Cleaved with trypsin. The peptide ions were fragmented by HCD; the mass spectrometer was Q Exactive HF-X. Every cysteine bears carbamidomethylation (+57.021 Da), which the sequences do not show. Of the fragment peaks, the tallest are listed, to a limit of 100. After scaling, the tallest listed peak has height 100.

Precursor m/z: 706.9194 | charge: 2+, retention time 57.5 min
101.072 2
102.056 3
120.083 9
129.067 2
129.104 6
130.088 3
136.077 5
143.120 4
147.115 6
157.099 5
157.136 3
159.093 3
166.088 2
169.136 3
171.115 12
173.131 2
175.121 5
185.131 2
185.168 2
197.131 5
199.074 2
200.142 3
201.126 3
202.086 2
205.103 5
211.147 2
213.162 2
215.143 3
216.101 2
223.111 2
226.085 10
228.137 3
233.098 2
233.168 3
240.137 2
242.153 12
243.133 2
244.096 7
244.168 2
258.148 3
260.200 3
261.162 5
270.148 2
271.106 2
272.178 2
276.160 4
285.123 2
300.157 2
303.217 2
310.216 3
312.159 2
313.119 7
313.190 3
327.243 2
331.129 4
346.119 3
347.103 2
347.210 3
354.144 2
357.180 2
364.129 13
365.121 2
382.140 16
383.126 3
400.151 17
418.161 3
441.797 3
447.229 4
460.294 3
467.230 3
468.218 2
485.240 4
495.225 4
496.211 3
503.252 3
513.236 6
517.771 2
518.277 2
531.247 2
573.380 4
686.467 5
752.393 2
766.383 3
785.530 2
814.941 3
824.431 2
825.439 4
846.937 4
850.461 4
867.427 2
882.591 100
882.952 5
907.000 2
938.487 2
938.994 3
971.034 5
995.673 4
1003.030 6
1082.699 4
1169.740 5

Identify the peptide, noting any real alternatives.
ENSSIPVILLTAR - 99%

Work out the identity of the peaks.
102.056 (a1) | 169.136 (internal PV-CO) | 173.131 (internal SI-CO) | 175.121 (y1) | 185.168 (internal VI-CO) | 197.131 (internal PV) | 201.126 (internal SI) | 202.086 (internal NS) | 211.147 (internal IP) | 213.162 (internal VI) | 215.143 (internal LT) | 216.101 (a2) | 226.085 (b2-H2O) | 244.096 (b2) | 310.216 (internal IPV) | 313.119 (b3-H2O) | 331.129 (b3) | 347.210 (y3) | 400.151 (b4-H2O) | 418.161 (b4) | 441.797 (y8++) | 460.294 (y4) | 503.252 (a5) | 513.236 (b5-H2O) | 531.247 (b5) | 573.380 (y5) | 686.467 (y6) | 785.530 (y7) | 882.591 (y8) | 995.673 (y9) | 1082.699 (y10) | 1169.740 (y11)

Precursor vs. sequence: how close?
The mass error is +14.7 ppm, as the calculated m/z is 706.9090.

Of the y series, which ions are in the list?
y1, y3, y4, y5, y6, y7, y8, y9, y10 and y11.

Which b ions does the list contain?
b2, b3, b4 and b5.